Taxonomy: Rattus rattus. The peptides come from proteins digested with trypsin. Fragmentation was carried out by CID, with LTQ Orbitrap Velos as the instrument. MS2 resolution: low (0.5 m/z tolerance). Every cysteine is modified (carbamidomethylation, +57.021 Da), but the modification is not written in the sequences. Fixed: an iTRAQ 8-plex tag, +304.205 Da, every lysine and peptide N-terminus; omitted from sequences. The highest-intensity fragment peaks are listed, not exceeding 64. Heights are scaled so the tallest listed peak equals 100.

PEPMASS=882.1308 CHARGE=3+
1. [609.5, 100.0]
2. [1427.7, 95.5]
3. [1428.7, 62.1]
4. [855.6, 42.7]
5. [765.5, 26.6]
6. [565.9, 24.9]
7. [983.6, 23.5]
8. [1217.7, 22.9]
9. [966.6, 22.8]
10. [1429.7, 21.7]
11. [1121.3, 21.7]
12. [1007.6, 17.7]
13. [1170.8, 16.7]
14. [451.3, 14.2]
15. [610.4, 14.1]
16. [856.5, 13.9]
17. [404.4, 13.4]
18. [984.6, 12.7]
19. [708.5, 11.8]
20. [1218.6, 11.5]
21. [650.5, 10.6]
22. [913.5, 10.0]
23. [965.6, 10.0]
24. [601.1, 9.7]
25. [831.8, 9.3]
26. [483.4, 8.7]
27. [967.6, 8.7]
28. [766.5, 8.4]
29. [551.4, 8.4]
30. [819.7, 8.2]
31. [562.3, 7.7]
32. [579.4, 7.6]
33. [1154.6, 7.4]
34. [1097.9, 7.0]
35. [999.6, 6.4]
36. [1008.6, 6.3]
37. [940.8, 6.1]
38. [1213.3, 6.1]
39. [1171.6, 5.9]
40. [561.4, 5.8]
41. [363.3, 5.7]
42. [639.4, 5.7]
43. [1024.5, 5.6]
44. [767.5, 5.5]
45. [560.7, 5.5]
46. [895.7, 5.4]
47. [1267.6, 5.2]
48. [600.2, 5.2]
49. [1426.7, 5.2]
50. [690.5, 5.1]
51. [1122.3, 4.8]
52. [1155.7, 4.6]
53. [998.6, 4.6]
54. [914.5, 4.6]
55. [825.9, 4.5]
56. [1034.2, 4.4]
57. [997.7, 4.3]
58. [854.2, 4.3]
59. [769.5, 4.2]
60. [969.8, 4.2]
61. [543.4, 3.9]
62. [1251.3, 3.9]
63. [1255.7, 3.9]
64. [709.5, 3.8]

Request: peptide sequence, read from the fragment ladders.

Charge 3+ and m/z 882.1308 put the neutral mass of the precursor at 2643.371 Da.

Beginning at water plus a proton (19.018), read the y ions from the C-terminus:
y1 451.3: +432.3 = K(+304.21)
y2 579.4: +128.1 = Q
y3 708.5: +129.1 = E
y4 855.6: +147.1 = F
y5 983.6: +128.0 = Q
y7 1217.7: +234.1 = a mass that would fit A + Y, or F + S, or H + P, or M(+15.99) + S
What remains between the final y ion and the whole peptide (MH+)? 1426.7 = a gap that this step does not resolve

b series, N-terminal end first, starting from the mass of a proton (1.007):
b1 404.4: +403.4 = V with the terminal +304.21
b2 551.4: +147.0 = F
b3 650.5: +99.1 = V
b4 765.5: +115.0 = D
b6 1007.6: +242.1 = a mass that would fit E + L/I, or N + Q
b7 1154.6: +147.0 = F
b8 1255.7: +101.1 = T
b10 1427.7: +172.0 = a mass that would fit A + T, or D + G

The steps fix VFVD<242.1>FT<172.0><234.1>QFEQK, where a mass stands for residues that they leave open.

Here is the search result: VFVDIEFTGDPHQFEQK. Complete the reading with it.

The gap of 242.1 is IE, calculated 242.127.
The gap of 172.0 is GD, calculated 172.048.
The gap of 234.1 is PH, calculated 234.112.
Total: 2643.379 Da calculated, 2643.371 Da from the precursor.

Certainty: 99%
Annotated peaks: 404.4 (b1), 451.3 (y1), 551.4 (b2), 562.3 (y2-NH3), 579.4 (y2), 609.5 (y7^2), 650.5 (b3), 690.5 (y3-H2O), 708.5 (y3), 709.5 (y3 isotope), 765.5 (b4), 766.5 (b4 isotope), 819.7 (y11^2), 831.8 (b12^2), 855.6 (y4), 856.5 (y4 isotope), 895.7 (b13^2), 940.8 (y13^2), 965.6 (y5-H2O), 966.6 (y5-NH3), 967.6 (y5-NH3 isotope), 983.6 (y5), 984.6 (y5 isotope), 1007.6 (b6), 1008.6 (b6 isotope), 1121.3 (y16^2), 1154.6 (b7), 1155.7 (b7 isotope), 1217.7 (y7), 1218.6 (y7 isotope), 1255.7 (b8), 1427.7 (b10), 1428.7 (b10 isotope)